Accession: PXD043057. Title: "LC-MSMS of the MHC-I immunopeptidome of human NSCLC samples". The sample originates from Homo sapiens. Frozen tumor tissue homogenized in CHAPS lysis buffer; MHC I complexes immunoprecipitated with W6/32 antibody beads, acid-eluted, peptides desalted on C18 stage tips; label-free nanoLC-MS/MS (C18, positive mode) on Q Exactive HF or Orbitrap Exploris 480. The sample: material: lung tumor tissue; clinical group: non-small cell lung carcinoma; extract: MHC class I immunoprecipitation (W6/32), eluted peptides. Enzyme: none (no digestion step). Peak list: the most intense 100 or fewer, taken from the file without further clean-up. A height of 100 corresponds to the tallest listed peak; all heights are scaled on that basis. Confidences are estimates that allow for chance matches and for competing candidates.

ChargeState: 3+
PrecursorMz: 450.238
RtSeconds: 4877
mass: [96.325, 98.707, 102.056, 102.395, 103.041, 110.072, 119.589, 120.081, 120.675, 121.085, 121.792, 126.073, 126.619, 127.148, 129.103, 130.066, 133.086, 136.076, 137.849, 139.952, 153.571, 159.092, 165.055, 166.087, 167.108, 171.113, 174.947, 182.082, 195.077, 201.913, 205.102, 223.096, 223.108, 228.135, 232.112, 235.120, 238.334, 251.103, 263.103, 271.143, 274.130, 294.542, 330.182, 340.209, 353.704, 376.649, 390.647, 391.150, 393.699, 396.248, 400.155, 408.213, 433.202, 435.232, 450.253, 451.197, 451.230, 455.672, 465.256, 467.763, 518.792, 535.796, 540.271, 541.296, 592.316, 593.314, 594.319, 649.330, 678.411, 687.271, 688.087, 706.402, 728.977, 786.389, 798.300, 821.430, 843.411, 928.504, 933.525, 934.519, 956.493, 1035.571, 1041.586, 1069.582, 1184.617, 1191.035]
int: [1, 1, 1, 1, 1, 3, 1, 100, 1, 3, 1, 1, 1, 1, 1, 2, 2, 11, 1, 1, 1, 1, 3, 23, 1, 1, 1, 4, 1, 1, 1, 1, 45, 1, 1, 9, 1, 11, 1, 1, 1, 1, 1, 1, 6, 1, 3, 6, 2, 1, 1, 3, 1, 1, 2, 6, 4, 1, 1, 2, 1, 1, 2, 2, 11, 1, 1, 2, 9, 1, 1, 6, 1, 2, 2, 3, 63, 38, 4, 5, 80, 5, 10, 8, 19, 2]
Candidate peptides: {"SYLERHGLINF": 0.99}
Formula: C62H93N17O17 | Theoretical neutral mass: 1347.6935 Da | Explained intensity: 74% | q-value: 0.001 | From protein: Lysine-specific histone demethylase 1A (KDM1A, O60341) | Protein's organism: Homo sapiens | Order not shown by the fragments: S1-Y2, L3-R5
Fragment ions: 166.087 -> y1, 251.103 -> b2, 649.330 -> b5, 786.389 -> b6, 393.699 -> b6(2+), 843.411 -> b7, 956.493 -> b8, 1069.582 -> b9, 592.316 -> b10(2+), 263.103 -> y2-NH3, 541.296 -> y9-NH3(2+), 223.108 -> a2, 928.504 -> a8, 1041.586 -> a9, 171.113 -> int GL, 228.135 -> int IN, 102.056 -> Imm-E, 110.072 -> Imm-H, 120.081 -> Imm-F, 136.076 -> Imm-Y, 121.085 -> Imm-F isotope